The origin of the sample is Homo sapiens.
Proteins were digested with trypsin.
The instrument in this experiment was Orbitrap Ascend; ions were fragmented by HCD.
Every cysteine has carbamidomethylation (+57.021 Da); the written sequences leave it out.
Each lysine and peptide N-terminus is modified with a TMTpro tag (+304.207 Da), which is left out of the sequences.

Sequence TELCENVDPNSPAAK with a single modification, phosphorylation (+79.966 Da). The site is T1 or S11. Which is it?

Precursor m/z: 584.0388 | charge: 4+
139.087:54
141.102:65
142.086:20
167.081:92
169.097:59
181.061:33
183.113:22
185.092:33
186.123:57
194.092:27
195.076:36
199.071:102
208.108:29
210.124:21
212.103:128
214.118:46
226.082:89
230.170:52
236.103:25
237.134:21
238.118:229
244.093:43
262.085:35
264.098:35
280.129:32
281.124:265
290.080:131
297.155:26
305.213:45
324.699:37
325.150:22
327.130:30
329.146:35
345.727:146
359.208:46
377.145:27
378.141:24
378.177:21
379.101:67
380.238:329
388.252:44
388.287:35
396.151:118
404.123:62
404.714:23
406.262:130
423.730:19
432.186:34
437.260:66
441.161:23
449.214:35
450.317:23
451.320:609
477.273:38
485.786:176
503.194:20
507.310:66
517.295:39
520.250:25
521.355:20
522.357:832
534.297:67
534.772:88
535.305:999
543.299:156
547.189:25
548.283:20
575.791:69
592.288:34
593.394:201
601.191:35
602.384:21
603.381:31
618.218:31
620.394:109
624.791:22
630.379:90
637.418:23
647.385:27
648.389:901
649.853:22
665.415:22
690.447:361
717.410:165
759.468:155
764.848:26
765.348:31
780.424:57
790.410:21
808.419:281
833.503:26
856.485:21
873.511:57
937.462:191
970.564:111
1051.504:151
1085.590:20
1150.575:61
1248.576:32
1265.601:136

On the basis of b2 at 535.305, b3 at 648.389 and b4 at 808.419, the site that fits is S11, not T1. The modification is assigned to S11: TELCENVDPNS(+79.97)PAAK.

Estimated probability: 99%
Matched peaks:
- 535.305: b2
- 648.389: b3
- 522.357: y2
- 451.320: y1
- 690.447: y4
- 380.238: y5-H3PO4 2+
- 808.419: b4
- 593.394: y3
- 937.462: b5
- 485.786: y7-H3PO4 2+
- 543.299: y8-H3PO4 2+
- 759.468: y5-H3PO4
- 1051.504: b6
- 345.727: y4 2+
- 1265.601: b8
- 290.080: internal CE
- 406.262: b1
- 212.103: internal PN
- 970.564: y7-H3PO4
- 620.394: a3
- 630.379: b3-H2O
- 226.082: internal EN-H2O
- 534.772: y7 2+
- 379.101: internal PNS(+79.97)
- 507.310: a2
- 437.260: y6-H3PO4 2+
- 141.102: internal PA-CO
- 404.123: internal CEN
- 1150.575: b7
- 169.097: internal PA
- 873.511: y6-H3PO4
- 186.123: internal NV-CO
- 780.424: a4
- 214.118: internal NV
- 305.213: whole tag
- 244.093: internal EN
- 517.295: b2-H2O
- 329.146: internal NVD
- 262.085: internal CE-CO
- 592.288: y8 2+
- 1248.576: b8-NH3
- 327.130: internal DPN
- 547.189: internal PNS(+79.97)PA
- 649.853: y10-H3PO4 2+
- 790.410: b4-H2O
- 1085.590: y8-H3PO4
- 503.194: internal CENV